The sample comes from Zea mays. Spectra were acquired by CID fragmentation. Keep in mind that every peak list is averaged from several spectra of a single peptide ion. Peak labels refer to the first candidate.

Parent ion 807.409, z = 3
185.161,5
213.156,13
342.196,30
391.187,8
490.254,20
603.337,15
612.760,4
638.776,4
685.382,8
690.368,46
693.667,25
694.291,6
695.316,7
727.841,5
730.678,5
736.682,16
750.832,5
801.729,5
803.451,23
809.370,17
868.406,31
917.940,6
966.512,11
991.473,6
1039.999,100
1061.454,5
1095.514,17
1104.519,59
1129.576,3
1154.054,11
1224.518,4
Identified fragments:
185.16 → a2
213.16 → b2
342.20 → b3
391.19 → y3
490.25 → y4
603.34 → y5
685.38 → b6
690.37 → y6
693.67 → y17+++
727.84 → b12++
736.68 → y18+++
801.73 → parent-NH3+++
803.45 → y7
809.37 → b13++
868.41 → y14++
917.94 → y15++
966.51 → y8
991.47 → y16++
1040.00 → y17++
1095.51 → y18-H2O++
1104.52 → y18++
1129.58 → y9
1154.05 → y19++
Proposed peptides:
#1 IVEPFVPHDQEYYLSIVSER | 99%
Share of listed intensity explained: 92%
Bonds covered: 13 of 19